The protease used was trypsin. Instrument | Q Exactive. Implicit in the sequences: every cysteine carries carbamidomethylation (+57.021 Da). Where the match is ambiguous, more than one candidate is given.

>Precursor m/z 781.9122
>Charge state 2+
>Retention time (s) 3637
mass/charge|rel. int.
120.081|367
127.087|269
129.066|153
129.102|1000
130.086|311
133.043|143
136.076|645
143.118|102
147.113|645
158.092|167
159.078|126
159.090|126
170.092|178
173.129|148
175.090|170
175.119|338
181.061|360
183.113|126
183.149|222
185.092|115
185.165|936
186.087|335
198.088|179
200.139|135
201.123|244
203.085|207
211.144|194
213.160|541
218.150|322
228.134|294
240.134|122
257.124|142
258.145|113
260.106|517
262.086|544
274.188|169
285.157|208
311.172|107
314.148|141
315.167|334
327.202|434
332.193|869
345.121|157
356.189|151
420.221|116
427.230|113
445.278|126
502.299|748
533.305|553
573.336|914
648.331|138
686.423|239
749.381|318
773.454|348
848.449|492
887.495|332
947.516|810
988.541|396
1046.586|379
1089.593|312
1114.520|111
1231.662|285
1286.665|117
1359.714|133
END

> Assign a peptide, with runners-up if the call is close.
VLNM[+15.9949]TTNSIAGINAK
Conf.: firm
Not ruled out: none found

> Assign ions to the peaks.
[(129.102, "y1-H2O"), (185.165, "a2"), (573.336, "y6"), (332.193, "y3"), (502.299, "y5"), (147.113, "y1"), (262.086, "internal-NM[+15.9949]"), (213.160, "b2"), (327.202, "b3"), (988.541, "y10"), (773.454, "y8"), (186.087, "internal-NA"), (315.167, "y3-NH3"), (887.495, "y9"), (218.150, "y2"), (1089.593, "y11"), (130.086, "y1-NH3"), (228.134, "internal-LN"), (201.123, "y2-NH3"), (686.423, "y7"), (285.157, "internal-GIN"), (158.092, "internal-NA-CO"), (129.066, "internal-AG"), (200.139, "y2-H2O"), (445.278, "y4"), (1286.665, "y13-CH4SO")]